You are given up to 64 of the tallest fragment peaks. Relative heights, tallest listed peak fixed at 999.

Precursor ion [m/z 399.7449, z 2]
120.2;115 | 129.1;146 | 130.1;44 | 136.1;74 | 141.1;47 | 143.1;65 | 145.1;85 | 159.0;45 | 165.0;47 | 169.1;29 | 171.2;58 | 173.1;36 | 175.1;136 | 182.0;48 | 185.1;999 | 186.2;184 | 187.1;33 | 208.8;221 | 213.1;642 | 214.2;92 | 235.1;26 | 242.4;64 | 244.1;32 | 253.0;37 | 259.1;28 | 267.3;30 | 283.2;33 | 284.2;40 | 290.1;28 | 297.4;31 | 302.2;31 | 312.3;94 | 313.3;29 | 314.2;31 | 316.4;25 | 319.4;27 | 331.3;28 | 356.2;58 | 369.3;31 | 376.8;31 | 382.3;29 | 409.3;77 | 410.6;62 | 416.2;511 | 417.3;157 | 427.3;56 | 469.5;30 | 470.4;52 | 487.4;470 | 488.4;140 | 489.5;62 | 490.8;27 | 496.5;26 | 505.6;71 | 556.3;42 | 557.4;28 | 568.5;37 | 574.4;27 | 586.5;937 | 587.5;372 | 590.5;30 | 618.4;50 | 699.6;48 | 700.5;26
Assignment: VLVAPGSR
ID confidence: 99%
Modifications: none
Chemical formula: C35H63N11O10
Monoisotopic mass: 797.4759 Da
Share of listed intensity explained: 67%
Bond coverage: 6 of 7
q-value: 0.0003
Protein match: Uncharacterized protein (KEC54_21875, A0AAX3WBV0)
Location: 79-86
Protein's organism: Methylorubrum extorquens
Neutral mass: 797.475 Da
Residues the ladder does not order: G6-S7
Fragment matches: 175.1 (y1), 185.1 (a2), 208.8 (y4^2), 213.1 (b2), 284.2 (a3), 302.2 (y3-NH3), 312.3 (b3), 319.4 (y3), 416.2 (y4), 417.3 (y4 isotope), 487.4 (y5), 488.4 (y5 isotope), 586.5 (y6), 587.5 (y6 isotope), 699.6 (y7), 700.5 (y7 isotope)

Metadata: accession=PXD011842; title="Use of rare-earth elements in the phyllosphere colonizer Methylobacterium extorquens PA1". Organism(s): Methylorubrum extorquens PA1. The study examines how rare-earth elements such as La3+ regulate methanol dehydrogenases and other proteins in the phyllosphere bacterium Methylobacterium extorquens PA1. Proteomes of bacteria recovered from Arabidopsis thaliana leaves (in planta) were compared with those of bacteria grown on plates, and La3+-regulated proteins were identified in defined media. Sample details: strain: PA1; material: bacterial cells. Protease: trypsin. The instrument was Orbitrap Fusion, and the fragmentation method was HCD. MS2 resolution: low (0.5 m/z tolerance).